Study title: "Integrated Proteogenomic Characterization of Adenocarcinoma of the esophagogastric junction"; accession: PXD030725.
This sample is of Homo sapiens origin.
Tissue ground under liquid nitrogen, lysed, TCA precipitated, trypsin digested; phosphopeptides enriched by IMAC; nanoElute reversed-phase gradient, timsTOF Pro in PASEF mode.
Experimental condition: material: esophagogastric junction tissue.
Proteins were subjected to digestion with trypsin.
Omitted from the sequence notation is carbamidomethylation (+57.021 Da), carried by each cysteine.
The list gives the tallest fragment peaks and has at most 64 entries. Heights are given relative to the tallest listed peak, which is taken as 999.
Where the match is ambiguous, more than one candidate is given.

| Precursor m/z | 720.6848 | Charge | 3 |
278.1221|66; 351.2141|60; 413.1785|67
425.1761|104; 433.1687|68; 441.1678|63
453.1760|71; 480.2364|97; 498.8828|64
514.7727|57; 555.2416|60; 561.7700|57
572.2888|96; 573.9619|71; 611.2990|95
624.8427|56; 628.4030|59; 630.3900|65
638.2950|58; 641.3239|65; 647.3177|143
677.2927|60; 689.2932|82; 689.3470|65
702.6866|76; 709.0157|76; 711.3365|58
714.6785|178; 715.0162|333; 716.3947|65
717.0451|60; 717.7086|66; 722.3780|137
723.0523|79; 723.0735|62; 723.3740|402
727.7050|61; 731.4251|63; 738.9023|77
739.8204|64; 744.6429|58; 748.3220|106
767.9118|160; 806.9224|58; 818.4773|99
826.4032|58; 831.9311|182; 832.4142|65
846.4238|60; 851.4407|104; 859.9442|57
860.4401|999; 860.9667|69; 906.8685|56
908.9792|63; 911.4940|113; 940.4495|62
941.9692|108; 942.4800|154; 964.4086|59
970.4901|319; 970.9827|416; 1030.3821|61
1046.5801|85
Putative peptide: GYGYGQ(deam)GAGTLSTDKGESLGIK
ID confidence: outside chance
Interpreted peaks:
278.1221|66 = n/a; 351.2141|60 = n/a; 413.1785|67 = n/a
425.1761|104 = n/a; 433.1687|68 = n/a; 441.1678|63 = n/a
453.1760|71 = n/a; 480.2364|97 = n/a; 498.8828|64 = n/a
514.7727|57 = n/a; 555.2416|60 = n/a; 561.7700|57 = n/a
572.2888|96 = n/a; 573.9619|71 = n/a; 611.2990|95 = n/a
624.8427|56 = n/a; 628.4030|59 = n/a; 630.3900|65 = n/a
638.2950|58 = n/a; 641.3239|65 = n/a; 647.3177|143 = n/a
677.2927|60 = n/a; 689.2932|82 = n/a; 689.3470|65 = n/a
702.6866|76 = n/a; 709.0157|76 = n/a; 711.3365|58 = n/a
714.6785|178 = p-H2O(3+); 715.0162|333 = p-NH3(3+); 716.3947|65 = n/a
717.0451|60 = n/a; 717.7086|66 = n/a; 722.3780|137 = n/a
723.0523|79 = n/a; 723.0735|62 = n/a; 723.3740|402 = n/a
727.7050|61 = n/a; 731.4251|63 = n/a; 738.9023|77 = y15(2+)
739.8204|64 = n/a; 744.6429|58 = n/a; 748.3220|106 = n/a
767.9118|160 = n/a; 806.9224|58 = n/a; 818.4773|99 = n/a
826.4032|58 = n/a; 831.9311|182 = y17(2+); 832.4142|65 = n/a
846.4238|60 = n/a; 851.4407|104 = y18-H2O(2+); 859.9442|57 = n/a
860.4401|999 = y18(2+); 860.9667|69 = n/a; 906.8685|56 = n/a
908.9792|63 = n/a; 911.4940|113 = n/a; 940.4495|62 = n/a
941.9692|108 = y19(2+); 942.4800|154 = n/a; 964.4086|59 = n/a
970.4901|319 = y20(2+); 970.9827|416 = n/a; 1030.3821|61 = n/a
1046.5801|85 = n/a